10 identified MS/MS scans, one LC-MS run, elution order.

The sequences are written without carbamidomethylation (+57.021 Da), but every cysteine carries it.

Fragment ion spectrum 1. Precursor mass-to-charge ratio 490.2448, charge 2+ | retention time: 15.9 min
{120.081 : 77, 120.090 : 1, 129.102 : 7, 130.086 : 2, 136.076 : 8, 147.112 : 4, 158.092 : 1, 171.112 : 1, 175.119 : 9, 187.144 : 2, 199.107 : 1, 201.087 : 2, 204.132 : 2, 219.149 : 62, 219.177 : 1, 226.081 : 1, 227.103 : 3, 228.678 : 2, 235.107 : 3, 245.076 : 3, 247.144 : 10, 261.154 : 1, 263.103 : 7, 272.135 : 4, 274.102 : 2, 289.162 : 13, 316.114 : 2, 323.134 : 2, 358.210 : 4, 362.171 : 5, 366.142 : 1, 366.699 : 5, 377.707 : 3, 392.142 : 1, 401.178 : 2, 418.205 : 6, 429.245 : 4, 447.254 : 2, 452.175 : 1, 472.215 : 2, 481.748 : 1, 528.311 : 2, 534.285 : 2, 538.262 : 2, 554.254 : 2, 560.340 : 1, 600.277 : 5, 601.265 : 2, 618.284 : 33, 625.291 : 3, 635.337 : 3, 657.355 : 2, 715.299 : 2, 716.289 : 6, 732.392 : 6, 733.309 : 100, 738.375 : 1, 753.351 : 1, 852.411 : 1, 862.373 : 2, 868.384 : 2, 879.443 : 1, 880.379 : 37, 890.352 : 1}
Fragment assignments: 129.102 [y1-H2O] | 429.245 [y4] | 358.210 [y3] | 147.112 [y1] | 377.707 [y7^2+] | 528.311 [y5] | 130.086 [y1-NH3] | 323.134 [b3] | 657.355 [y6] | 452.175 [b4] | 261.154 [y2] | 226.081 [b2]
Best match: (pyro)-QNPEVAPNK
Chance of being right: 0.90
Share of listed intensity explained: 7%

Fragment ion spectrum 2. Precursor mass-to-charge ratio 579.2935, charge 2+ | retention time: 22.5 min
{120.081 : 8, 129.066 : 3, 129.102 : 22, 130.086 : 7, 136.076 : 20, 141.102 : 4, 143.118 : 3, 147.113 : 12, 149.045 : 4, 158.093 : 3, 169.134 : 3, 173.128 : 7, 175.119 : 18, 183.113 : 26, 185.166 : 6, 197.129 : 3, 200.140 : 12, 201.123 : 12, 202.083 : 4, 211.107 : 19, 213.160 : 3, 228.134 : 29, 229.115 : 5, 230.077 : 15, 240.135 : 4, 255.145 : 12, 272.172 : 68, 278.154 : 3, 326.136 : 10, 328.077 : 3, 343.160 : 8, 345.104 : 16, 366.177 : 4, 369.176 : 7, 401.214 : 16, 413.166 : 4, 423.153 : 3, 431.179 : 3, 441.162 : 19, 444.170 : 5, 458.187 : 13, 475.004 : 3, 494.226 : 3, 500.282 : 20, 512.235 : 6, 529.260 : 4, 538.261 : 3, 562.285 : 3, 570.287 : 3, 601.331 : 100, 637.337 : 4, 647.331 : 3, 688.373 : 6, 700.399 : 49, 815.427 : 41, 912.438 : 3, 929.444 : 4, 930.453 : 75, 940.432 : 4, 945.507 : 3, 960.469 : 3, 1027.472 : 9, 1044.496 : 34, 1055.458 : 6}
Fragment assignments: 601.331 [y5] | 930.453 [y8] | 272.172 [y2] | 700.399 [y6] | 815.427 [y7] | 1044.496 [y9] | 228.134 [b2] | 183.113 [internal VT-H2O] | 500.282 [y4] | 441.162 [b4-NH3] | 211.107 [b2-NH3] | 175.119 [y1] | 401.214 [y3] | 345.104 [internal NDD] | 230.077 [internal ND] | 458.187 [b4] | 201.123 [internal VT] | 200.140 [a2] | 255.145 [y2-NH3] | 326.136 [b3-NH3] | 1027.472 [y9-NH3] | 343.160 [b3] | 173.128 [internal VT-CO] | 444.170 [internal NDDV] | 202.083 [internal ND-CO] | 158.093 [y1-NH3] | 570.287 [prec-H2O^2+] | 912.438 [y8-H2O] | 431.179 [internal DDVT]
Best match: LNDDVTVEPR
Chance of being right: 0.99
Share of listed intensity explained: 78%

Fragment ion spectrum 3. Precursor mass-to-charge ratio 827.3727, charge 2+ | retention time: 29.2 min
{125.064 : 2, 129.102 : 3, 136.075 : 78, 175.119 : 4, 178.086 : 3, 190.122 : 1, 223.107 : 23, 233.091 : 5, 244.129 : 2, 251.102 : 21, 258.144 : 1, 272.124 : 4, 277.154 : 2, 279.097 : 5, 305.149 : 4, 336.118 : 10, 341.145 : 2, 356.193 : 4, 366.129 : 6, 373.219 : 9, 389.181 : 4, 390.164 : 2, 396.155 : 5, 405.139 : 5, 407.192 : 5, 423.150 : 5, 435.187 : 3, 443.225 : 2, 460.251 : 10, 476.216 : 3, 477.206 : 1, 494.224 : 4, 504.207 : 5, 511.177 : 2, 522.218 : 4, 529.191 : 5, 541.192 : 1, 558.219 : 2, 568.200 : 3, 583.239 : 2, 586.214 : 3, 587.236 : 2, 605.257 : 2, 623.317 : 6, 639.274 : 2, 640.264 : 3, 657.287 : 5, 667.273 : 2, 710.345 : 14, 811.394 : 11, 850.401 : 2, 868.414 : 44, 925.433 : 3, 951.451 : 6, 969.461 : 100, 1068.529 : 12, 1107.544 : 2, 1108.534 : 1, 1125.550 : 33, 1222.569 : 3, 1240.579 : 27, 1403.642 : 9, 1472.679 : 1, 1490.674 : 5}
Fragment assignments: 969.461 [y9] | 136.075 [imm. Y] | 868.414 [y8] | 1125.550 [y11] | 1240.579 [y12] | 223.107 [a2] | 251.102 [b2] | 710.345 [y6] | 1068.529 [y10] | 811.394 [y7] | 460.251 [y4] | 336.118 [internal YDG] | 373.219 [y3] | 1403.642 [y13] | 366.129 [internal SYD] | 623.317 [y5] | 951.451 [y9-H2O] | 279.097 [internal YD] | 396.155 [b3-H2O] | 529.191 [b4] | 233.091 [b2-H2O] | 1490.674 [y14] | 423.150 [internal SYDG] | 356.193 [y3-NH3] | 175.119 [y1] | 272.124 [internal DGV] | 435.187 [internal YDGV] | 568.200 [b5-H2O] | 1222.569 [y12-H2O] | 586.214 [b5] | 850.401 [y8-H2O] | 1107.544 [y11-H2O] | 667.273 [b6-H2O] | 443.225 [y4-NH3] | 558.219 [a5] | 511.177 [b4-H2O] | 1108.534 [y11-NH3] | 258.144 [internal GVT]
Best match: YSYDGVTGTSYSPTR
Chance of being right: 0.99
Share of listed intensity explained: 87%

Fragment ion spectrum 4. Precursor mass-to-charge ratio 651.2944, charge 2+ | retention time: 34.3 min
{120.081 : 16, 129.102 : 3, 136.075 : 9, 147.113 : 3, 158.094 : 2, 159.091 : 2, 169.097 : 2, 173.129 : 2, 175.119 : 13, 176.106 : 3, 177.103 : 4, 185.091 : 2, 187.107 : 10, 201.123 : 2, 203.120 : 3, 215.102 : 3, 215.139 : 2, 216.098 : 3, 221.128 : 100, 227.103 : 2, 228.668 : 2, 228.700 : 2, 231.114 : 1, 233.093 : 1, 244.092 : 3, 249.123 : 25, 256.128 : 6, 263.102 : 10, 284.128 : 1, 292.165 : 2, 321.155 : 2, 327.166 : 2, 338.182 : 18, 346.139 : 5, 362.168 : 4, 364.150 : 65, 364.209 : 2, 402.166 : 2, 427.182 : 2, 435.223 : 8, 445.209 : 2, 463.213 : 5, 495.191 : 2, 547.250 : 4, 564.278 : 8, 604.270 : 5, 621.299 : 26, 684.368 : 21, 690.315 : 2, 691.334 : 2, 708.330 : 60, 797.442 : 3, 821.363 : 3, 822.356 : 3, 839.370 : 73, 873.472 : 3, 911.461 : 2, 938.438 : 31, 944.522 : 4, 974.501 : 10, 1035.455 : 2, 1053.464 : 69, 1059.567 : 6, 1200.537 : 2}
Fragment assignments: 221.128 [a2] | 839.370 [y7] | 1053.464 [y9] | 364.150 [b3] | 708.330 [y6] | 938.438 [y8] | 621.299 [y5] | 249.123 [b2] | 338.182 [y2] | 120.081 [imm. F] | 175.119 [y1] | 187.107 [internal DV-CO] | 263.102 [internal FD] | 136.075 [imm. Y] | 435.223 [a4] | 564.278 [y4] | 346.139 [b3-H2O] | 463.213 [b4] | 604.270 [y5-NH3] | 547.250 [y4-NH3] | 362.168 [internal FDV] | 821.363 [y7-H2O] | 215.102 [internal DV] | 1035.455 [y9-H2O] | 227.103 [internal PE] | 321.155 [y2-NH3] | 158.094 [y1-NH3] | 445.209 [b4-H2O] | 690.315 [y6-H2O] | 1200.537 [y10] | 231.114 [b2-H2O]
Best match: TFDVMSGPEYR
Chance of being right: 0.99
Share of listed intensity explained: 84%

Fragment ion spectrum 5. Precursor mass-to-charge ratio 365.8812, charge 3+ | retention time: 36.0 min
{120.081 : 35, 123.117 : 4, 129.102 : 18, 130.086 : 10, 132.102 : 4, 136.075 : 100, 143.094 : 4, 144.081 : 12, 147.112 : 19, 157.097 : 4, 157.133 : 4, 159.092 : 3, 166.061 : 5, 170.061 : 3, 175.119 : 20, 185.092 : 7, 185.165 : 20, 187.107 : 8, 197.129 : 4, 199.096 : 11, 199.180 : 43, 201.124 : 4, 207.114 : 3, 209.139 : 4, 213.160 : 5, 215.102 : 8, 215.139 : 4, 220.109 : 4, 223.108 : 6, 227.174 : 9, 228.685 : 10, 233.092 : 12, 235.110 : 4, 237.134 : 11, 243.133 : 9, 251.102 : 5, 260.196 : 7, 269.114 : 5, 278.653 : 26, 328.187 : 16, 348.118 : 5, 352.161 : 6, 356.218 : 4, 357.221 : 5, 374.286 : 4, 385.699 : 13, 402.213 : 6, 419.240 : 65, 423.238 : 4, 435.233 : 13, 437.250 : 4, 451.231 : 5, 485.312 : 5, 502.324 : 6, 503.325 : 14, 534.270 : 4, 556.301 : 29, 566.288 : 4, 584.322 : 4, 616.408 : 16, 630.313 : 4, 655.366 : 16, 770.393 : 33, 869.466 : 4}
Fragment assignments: 419.240 [y3] | 199.180 [a2] | 120.081 [imm. F] | 770.393 [y6] | 556.301 [y4] | 278.653 [y4^2+] | 185.165 [internal LV-CO] | 175.119 [y1] | 328.187 [y5^2+] | 655.366 [y5] | 435.233 [y7^2+] | 385.699 [y6^2+] | 237.134 [internal VH] | 227.174 [b2] | 215.102 [internal VD] | 187.107 [internal VD-CO] | 352.161 [internal DVH] | 402.213 [y3-NH3] | 213.160 [internal LV] | 451.231 [internal VDVH] | 209.139 [internal VH-CO] | 869.466 [y7]
Best match: LLVDVHPFR
Chance of being right: 0.99
Share of listed intensity explained: 52%

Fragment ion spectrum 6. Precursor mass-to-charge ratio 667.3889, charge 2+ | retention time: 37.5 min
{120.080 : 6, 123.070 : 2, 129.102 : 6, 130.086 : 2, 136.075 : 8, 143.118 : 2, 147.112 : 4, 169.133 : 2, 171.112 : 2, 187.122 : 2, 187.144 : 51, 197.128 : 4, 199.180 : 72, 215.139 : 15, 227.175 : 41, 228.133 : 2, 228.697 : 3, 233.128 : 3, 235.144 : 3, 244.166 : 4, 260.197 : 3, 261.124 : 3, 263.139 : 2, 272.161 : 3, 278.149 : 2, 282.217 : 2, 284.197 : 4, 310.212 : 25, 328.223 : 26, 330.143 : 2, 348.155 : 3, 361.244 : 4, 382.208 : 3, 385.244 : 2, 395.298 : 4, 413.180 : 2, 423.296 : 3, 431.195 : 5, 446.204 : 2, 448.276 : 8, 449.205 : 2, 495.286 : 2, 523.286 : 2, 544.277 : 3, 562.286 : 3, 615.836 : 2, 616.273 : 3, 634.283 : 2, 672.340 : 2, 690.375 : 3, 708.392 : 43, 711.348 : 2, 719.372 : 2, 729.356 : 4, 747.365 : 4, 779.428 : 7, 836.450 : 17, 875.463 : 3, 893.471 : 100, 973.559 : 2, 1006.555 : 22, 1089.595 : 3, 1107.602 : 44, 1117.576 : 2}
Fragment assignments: 893.471 [y9] | 199.180 [a2] | 187.144 [internal IT-CO] | 1107.602 [y11] | 708.392 [y6] | 227.175 [b2] | 328.223 [b3] | 310.212 [b3-H2O] | 1006.555 [y10] | 836.450 [y8] | 215.139 [internal IT] | 136.075 [imm. Y] | 448.276 [y4] | 779.428 [y7] | 129.102 [y1-H2O] | 147.112 [y1] | 361.244 [y3] | 197.128 [internal IT-H2O] | 233.128 [internal PY-CO] | 690.375 [y6-H2O] | 348.155 [internal PYS] | 261.124 [internal PY] | 875.463 [y9-H2O] | 562.286 [internal PYSTL] | 423.296 [b4-H2O] | 260.197 [y2] | 272.161 [internal TIG] | 1089.595 [y11-H2O] | 143.118 [internal IG-CO] | 449.205 [internal PYST] | 130.086 [y1-NH3] | 228.133 [internal IGG] | 385.244 [internal ITIG] | 171.112 [internal IG] | 330.143 [internal PYS-H2O]
Best match: LITIGGAPYSTLK
Chance of being right: 0.99
Share of listed intensity explained: 87%

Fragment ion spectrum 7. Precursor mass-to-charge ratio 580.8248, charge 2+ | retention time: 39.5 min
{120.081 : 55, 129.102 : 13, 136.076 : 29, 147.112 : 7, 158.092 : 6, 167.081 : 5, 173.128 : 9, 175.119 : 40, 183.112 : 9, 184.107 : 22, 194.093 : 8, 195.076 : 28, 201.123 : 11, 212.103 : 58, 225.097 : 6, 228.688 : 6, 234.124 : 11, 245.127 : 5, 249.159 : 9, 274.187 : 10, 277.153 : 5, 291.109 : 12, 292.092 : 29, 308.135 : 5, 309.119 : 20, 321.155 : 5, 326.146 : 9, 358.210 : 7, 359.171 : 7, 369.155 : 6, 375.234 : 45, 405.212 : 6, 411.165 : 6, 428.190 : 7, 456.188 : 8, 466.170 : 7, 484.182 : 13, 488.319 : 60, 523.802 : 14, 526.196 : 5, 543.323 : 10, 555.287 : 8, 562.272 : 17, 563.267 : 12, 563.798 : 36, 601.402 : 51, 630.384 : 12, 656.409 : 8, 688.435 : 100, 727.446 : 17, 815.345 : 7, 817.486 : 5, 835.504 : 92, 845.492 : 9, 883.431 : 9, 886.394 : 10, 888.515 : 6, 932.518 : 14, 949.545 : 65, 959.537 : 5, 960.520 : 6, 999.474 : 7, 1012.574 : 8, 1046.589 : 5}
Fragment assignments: 688.435 [y6] | 835.504 [y7] | 949.545 [y8] | 488.319 [y4] | 212.103 [b2] | 120.081 [imm. F] | 601.402 [y5] | 375.234 [y3] | 175.119 [y1] | 195.076 [b2-NH3] | 184.107 [a2] | 309.119 [b3-NH3] | 523.802 [y9^2+] | 932.518 [y8-NH3] | 201.123 [internal SL] | 274.187 [y2] | 326.146 [b3] | 173.128 [internal SL-CO] | 183.112 [internal SL-H2O] | 456.188 [b4-NH3] | 194.093 [b2-H2O] | 359.171 [internal PNF] | 358.210 [y3-NH3] | 158.092 [y1-NH3] | 1046.589 [y9] | 308.135 [b3-H2O] | 817.486 [y7-H2O]
Best match: NPNFSLLTVR
Chance of being right: 0.99
Share of listed intensity explained: 67%

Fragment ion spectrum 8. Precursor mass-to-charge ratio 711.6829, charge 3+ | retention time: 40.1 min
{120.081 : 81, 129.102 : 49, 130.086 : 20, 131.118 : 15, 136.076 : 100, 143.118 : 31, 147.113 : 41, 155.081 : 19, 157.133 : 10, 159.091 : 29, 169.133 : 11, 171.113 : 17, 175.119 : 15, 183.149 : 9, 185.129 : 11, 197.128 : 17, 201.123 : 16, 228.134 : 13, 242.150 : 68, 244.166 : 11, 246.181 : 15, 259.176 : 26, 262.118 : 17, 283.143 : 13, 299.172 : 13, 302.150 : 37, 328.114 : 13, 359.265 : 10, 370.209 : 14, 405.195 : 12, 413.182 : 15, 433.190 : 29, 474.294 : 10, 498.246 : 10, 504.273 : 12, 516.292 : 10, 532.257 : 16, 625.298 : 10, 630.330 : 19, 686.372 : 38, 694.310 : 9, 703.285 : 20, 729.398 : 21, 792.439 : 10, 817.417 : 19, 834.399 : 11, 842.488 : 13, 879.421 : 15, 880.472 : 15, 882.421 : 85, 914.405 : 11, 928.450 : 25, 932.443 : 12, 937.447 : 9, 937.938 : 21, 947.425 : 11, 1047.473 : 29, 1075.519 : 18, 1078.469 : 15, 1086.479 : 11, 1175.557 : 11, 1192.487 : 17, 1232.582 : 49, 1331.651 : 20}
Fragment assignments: 882.421 [y16^2+] | 120.081 [imm. F] | 242.150 [b3] | 1232.582 [y11] | 129.102 [y1-H2O] | 147.113 [y1] | 686.372 [y6] | 302.150 [internal PGF] | 433.190 [internal PGFM] | 1047.473 [y9] | 937.938 [y17-NH3^2+] | 1331.651 [y12] | 130.086 [y1-NH3] | 817.417 [y7] | 532.257 [internal PGFMV] | 246.181 [y2] | 370.209 [b4] | 328.114 [internal PDD] | 299.172 [internal GIQ] | 283.143 [internal QPG] | 932.443 [y8] | 1175.557 [y10] | 359.265 [y3] | 474.294 [y4] | 937.447 [y17-H2O^2+]
Best match: AGIQPGFMVGKDDMPDDLVK
Chance of being right: 0.99
Share of listed intensity explained: 52%

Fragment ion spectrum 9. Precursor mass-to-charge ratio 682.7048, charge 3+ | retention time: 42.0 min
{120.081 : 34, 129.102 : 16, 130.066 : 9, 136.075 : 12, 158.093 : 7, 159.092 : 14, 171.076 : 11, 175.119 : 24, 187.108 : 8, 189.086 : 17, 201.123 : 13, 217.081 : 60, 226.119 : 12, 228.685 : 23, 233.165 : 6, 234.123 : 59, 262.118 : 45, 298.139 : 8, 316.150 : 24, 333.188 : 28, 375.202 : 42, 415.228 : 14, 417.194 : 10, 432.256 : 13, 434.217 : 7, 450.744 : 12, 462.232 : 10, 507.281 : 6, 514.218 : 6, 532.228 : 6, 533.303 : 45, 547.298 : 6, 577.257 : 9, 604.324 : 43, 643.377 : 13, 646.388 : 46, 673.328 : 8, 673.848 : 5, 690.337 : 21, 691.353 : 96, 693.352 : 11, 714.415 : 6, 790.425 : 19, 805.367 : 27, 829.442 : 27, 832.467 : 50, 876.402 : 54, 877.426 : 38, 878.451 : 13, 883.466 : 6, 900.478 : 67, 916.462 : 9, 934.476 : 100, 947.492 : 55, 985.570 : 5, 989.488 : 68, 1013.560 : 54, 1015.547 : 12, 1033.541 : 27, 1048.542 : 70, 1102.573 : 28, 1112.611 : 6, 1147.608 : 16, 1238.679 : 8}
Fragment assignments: 934.476 [y9] | 691.353 [y6] | 900.478 [b9] | 1013.560 [b10] | 604.324 [y5] | 829.442 [b8] | 1033.541 [y10] | 175.119 [y1] | 790.425 [y7] | 415.228 [b8^2+] | 643.377 [b6] | 1015.547 [y10-H2O] | 450.744 [b9^2+] | 417.194 [y3-NH3] | 916.462 [y9-H2O] | 1238.679 [b13-H2O] | 434.217 [y3] | 158.093 [y1-NH3] | 714.415 [b7] | 507.281 [b10^2+] | 547.298 [y4] | 985.570 [a10]
Best match: KVTTNVADALVGSVSGLQMR
Chance of being right: 0.99
Share of listed intensity explained: 35%

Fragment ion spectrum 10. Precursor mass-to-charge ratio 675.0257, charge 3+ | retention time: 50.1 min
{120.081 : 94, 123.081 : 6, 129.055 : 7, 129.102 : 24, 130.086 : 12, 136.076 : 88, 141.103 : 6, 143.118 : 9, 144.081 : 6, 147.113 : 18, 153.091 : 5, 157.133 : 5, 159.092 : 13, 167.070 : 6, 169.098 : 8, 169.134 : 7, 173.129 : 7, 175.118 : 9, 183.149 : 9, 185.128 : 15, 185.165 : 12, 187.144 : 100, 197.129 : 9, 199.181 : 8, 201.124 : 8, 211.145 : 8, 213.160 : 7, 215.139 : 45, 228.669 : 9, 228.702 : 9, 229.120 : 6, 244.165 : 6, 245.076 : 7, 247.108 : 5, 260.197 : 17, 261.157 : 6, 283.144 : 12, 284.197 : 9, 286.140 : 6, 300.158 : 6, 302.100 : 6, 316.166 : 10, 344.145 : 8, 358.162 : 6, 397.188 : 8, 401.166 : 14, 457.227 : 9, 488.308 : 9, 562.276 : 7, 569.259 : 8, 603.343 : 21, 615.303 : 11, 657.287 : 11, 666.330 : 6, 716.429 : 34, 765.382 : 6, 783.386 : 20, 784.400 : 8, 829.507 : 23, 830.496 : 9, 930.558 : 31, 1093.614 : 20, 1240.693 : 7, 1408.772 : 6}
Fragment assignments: 187.144 [a2] | 120.081 [imm. F] | 136.076 [imm. Y] | 215.139 [b2] | 716.429 [y6] | 930.558 [y8] | 129.102 [y1-H2O] | 829.507 [y7] | 603.343 [y5] | 783.386 [b8] | 1093.614 [y9] | 147.113 [y1] | 260.197 [y2] | 401.166 [internal VGED] | 130.086 [y1-NH3] | 185.165 [internal IV-CO] | 615.303 [b6] | 316.166 [internal PAF] | 197.129 [b2-H2O] | 457.227 [internal LDEV] | 488.308 [y4] | 201.124 [internal LD-CO] | 169.098 [internal PA] | 344.145 [internal DEV] | 213.160 [internal IV] | 1240.693 [y10] | 245.076 [internal ED] | 286.140 [internal VGE] | 302.100 [internal GED] | 765.382 [b8-H2O] | 358.162 [internal LDE] | 1408.772 [y12] | 229.120 [internal LD] | 141.103 [internal PA-CO]
Best match: TIVGEDPAFYTLLDEVLK
Chance of being right: 0.99
Share of listed intensity explained: 75%

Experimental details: Digestion was done with trypsin. Instrument: Q Exactive HF, HCD.